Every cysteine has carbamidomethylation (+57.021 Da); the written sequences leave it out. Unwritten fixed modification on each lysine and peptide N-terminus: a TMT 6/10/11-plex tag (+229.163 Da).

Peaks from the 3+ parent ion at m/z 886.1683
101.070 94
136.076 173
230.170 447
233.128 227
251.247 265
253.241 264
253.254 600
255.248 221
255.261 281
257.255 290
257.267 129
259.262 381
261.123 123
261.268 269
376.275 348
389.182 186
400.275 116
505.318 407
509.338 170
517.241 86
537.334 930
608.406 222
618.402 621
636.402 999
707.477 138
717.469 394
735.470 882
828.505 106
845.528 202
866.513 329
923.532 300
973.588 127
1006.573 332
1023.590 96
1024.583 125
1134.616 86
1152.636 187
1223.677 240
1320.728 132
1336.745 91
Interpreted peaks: {"376.275": "y1 +K", "505.318": "y2 +E", "618.402": "y3 +I", "717.469": "y4 +V", "845.528": "y5 +Q", "973.588": "y6 +Q", "1320.728": "y9 +SPY", "400.275": "b2 +LG", "537.334": "b3 +H", "636.402": "b4 +V", "735.470": "b5 +V", "866.513": "b6 +M", "923.532": "b7 +G", "1024.583": "b8 +T", "1152.636": "b9 +Q", "1223.677": "b10 +A", "828.505": "y5-NH3", "1006.573": "b8-H2O", "509.338": "a3", "608.406": "a4", "707.477": "a5", "233.128": "internal PY-CO", "261.123": "internal PY", "389.182": "internal PYQ", "517.241": "internal PYQQ", "101.070": "immonium Q", "136.076": "immonium Y", "230.170": "tag ion"}
Candidates:
#1 LGHVVMGTQAISPYQQVIEK | 99%
Modified residues: only the fixed ones; Formula: C114[13C]8H200N28[15N]2O33S; Monoisotopic mass: 2655.4824 Da; Intensity explained: 74%; Backbone bonds with an ion: 16 of 19

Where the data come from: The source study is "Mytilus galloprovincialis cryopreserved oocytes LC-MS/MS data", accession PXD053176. The biological material was derived from Mytilus galloprovincialis. Sample details: material: oocytes; multiplexed conditions: seawater control, DMSO 1.5 M, ethylene glycol 1.5 M, each cryoprotectant with flash freezing or monitored slow freezing; fraction: 7. Digestion was done with trypsin. Instrument: LTQ Orbitrap Elite.